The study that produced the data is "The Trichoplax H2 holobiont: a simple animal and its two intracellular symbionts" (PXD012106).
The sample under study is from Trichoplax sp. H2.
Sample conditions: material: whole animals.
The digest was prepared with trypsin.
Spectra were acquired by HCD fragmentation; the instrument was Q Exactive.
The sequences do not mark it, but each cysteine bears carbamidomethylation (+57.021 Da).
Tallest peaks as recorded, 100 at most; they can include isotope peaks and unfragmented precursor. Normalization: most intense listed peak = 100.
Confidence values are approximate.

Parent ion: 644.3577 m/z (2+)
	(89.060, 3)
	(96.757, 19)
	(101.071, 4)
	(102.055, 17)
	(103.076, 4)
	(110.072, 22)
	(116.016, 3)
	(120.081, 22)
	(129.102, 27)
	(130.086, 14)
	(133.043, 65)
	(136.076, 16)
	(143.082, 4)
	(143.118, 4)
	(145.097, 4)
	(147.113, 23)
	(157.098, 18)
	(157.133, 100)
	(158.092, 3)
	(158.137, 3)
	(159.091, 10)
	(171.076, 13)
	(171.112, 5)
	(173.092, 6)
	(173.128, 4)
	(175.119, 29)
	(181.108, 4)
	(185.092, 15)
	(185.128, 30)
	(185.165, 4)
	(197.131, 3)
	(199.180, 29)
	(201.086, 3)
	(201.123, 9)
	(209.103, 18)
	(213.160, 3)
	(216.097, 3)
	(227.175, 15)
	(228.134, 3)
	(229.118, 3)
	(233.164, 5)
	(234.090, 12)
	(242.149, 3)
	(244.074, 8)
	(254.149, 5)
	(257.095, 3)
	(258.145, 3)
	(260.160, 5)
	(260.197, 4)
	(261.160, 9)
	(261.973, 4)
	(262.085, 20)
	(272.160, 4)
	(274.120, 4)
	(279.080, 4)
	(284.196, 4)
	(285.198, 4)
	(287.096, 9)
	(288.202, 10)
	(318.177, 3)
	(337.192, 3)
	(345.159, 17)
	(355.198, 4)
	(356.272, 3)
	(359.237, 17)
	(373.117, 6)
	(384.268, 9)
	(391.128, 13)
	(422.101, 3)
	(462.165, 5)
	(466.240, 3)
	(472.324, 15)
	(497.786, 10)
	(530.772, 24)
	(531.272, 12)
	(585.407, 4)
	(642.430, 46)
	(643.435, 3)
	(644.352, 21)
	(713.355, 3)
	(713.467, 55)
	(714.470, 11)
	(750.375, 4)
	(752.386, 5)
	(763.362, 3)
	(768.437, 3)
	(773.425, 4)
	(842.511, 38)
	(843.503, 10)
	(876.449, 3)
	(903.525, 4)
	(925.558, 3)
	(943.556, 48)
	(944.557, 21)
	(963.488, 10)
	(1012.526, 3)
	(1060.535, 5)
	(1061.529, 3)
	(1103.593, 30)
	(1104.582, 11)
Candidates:
  AICTEAGLLALR (confidence 99%)
Mods: only the fixed ones
Backbone bonds with an ion: 10 of 11
From protein: 26S proteasome regulatory chain 4 (TRIADDRAFT_36673, B3SAJ1)
Residues: 370-381
Observed mass: 1286.701 Da
Order not fixed by the main ion series: A1-I2
What each peak is:
175.119,y_1 +R
288.202,y_2 +L
359.237,y_3 +A
472.324,y_4 +L
585.407,y_5 +L
642.430,y_6 +G
713.467,y_7 +A
842.511,y_8 +E
943.556,y_9 +T
1103.593,y_10 +C
185.128,b_2 +AI
345.159,b_3 +C
158.092,y_1-17
157.133,a_2
242.149,AGL internal
284.196,GLL internal
373.117,CTE-18 internal
391.128,CTE internal
462.165,CTEA internal
102.055,E immonium
133.043,C(cam) immonium
158.137,a_2 13C
643.435,y_6 13C
714.470,y_7 13C
944.557,y_9 13C